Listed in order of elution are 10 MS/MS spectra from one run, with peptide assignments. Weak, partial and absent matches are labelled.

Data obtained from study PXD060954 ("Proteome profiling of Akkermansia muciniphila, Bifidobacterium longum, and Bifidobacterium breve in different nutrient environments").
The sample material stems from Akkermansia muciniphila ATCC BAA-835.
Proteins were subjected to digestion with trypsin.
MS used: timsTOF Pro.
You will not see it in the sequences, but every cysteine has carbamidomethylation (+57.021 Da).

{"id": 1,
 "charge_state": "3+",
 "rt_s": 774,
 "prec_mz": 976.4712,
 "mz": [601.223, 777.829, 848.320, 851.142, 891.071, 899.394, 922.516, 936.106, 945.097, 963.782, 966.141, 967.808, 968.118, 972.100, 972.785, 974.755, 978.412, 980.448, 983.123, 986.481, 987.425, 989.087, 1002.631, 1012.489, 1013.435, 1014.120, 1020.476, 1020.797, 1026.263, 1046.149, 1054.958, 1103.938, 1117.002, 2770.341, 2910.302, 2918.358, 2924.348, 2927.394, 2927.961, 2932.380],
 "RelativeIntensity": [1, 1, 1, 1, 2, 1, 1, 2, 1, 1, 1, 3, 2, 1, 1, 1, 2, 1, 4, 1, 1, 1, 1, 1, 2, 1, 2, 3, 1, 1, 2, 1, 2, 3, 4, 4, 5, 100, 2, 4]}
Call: no peptide assigned

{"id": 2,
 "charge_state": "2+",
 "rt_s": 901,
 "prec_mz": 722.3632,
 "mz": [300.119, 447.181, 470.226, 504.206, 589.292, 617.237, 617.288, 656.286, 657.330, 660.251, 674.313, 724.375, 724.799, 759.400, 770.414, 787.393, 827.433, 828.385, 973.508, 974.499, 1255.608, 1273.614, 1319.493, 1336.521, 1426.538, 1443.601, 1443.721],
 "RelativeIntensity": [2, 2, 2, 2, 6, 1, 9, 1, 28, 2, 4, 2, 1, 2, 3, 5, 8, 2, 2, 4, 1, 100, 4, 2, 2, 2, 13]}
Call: VENALRSGNAGEAR - doubtful, 35% / something else - leaning, 65%
Fragment annotation: y6 (617.288), y7 (674.313), b7 (770.414), b8 (827.433), prec (1443.721)

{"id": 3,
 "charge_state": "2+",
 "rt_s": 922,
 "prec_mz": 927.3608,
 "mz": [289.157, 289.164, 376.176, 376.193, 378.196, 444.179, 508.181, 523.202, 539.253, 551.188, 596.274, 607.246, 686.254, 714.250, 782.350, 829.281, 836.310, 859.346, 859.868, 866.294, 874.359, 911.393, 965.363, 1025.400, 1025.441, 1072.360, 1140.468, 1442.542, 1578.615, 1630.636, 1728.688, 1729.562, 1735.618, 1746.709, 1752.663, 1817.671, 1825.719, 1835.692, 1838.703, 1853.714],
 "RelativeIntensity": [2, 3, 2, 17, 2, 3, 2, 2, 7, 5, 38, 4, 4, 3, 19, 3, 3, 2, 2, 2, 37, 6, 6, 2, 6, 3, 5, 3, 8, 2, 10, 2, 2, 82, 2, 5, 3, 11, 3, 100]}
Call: unknown

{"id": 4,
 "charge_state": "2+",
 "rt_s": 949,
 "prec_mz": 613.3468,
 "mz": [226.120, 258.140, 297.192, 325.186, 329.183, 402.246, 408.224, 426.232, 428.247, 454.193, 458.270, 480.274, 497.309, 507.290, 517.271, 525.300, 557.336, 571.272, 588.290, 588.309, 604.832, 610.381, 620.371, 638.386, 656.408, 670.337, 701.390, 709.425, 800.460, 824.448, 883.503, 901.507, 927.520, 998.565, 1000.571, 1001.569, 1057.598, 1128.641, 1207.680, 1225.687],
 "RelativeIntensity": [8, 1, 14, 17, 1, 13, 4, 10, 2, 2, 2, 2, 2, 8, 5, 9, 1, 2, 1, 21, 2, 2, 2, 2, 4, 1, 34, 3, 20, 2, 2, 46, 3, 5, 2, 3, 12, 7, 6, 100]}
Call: PAGVTVIADGGIR - fairly confident, 90%
Modifications: none; Bonds covered: 9 of 12; Order taken from the database: G10-R13
Fragment annotation: b3 (226.120), a4 (297.192), b4 (325.186), int AGVT (329.183), y4 (402.246), b5-18 (408.224), b5 (426.232), a6 (497.309), b6-18 (507.290), y5 (517.271), b6 (525.300), y6 (588.309), prec-17^2 (604.832), b7-18 (620.371), b7 (638.386), y7 (701.390), b8 (709.425), y8 (800.460), b9 (824.448), y9-18 (883.503), y9 (901.507), y10 (1000.571), y11 (1057.598), y12 (1128.641), prec (1225.687)
Another precursor seems to contribute: VEAGDVVVSVRP/2 at m/z 613.84, with y4 (458.270), y5 (557.336), b6 (571.272), y6 (656.408), b7 (670.337), y9 (927.520), y10 (998.565)

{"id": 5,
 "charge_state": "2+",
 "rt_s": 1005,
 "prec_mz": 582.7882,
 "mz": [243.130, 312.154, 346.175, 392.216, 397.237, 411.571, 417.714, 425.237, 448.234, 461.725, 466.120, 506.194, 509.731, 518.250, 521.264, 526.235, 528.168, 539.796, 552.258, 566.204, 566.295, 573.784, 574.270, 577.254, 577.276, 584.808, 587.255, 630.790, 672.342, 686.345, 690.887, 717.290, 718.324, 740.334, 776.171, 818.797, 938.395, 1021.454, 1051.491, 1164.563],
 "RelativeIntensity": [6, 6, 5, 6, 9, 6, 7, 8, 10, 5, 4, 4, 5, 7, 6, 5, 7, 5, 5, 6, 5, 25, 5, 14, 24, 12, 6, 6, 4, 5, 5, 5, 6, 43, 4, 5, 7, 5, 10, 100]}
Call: none found

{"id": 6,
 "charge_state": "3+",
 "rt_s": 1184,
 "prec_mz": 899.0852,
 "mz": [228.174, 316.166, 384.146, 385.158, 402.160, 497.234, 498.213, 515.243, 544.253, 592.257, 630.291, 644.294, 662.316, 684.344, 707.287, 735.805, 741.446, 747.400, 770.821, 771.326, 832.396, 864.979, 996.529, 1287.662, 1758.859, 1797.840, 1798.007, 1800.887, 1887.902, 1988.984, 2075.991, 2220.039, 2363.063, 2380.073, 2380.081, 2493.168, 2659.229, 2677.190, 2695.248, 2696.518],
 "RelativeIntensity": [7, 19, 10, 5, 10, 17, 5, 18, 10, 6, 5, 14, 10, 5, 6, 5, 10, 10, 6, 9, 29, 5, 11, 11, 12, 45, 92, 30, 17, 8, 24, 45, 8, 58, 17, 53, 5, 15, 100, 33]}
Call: no peptide assigned

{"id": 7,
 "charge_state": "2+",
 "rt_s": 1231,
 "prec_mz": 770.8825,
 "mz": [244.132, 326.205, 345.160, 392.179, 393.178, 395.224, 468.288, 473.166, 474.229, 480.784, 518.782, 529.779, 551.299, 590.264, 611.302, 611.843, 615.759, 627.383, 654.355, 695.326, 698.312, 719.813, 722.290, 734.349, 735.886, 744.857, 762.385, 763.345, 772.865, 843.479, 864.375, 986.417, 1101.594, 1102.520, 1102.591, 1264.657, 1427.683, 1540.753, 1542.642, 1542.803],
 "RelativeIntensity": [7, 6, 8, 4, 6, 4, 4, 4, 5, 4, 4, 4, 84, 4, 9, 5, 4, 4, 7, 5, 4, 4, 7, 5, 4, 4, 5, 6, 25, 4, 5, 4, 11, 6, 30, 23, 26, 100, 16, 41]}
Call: LPLDGDGMDPELLR - tentative, 60% / something else - tentative, 40%
Fragment annotation: b6 (611.302), y5 (627.383), prec-17^2 (762.385), y10 (1102.520), y13 (1427.683)

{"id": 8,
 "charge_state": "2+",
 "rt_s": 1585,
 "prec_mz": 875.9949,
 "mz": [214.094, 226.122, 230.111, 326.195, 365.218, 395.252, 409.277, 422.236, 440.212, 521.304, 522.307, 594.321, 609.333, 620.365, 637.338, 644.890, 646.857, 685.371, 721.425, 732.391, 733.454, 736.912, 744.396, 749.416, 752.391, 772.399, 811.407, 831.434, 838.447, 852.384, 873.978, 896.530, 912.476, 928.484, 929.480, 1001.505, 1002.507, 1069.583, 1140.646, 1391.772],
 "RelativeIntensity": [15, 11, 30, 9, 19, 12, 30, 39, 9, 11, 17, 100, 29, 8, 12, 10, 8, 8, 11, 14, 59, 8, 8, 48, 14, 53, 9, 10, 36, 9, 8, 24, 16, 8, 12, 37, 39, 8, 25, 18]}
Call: unassigned

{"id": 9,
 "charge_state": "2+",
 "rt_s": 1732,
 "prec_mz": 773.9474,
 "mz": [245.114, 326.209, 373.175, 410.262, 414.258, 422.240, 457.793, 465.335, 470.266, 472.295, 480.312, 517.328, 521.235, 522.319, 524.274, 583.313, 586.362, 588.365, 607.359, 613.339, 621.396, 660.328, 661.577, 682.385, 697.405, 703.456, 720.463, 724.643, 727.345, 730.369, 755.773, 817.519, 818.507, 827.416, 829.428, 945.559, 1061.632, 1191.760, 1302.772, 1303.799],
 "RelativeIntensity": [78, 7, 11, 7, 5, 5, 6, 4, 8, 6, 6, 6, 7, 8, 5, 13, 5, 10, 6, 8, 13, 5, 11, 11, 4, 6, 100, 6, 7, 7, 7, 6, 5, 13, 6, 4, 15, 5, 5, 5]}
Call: unknown

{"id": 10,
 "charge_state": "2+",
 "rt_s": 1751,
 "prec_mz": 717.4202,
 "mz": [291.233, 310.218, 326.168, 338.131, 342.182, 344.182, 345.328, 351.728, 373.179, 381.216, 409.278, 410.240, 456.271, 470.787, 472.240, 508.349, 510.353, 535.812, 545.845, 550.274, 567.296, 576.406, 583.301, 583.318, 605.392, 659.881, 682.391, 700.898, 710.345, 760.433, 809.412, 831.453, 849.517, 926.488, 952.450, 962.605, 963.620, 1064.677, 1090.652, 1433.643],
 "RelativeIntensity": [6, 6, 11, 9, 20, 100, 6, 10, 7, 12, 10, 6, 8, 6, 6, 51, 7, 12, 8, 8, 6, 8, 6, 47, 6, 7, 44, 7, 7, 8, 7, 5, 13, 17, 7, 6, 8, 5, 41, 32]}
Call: no reliable match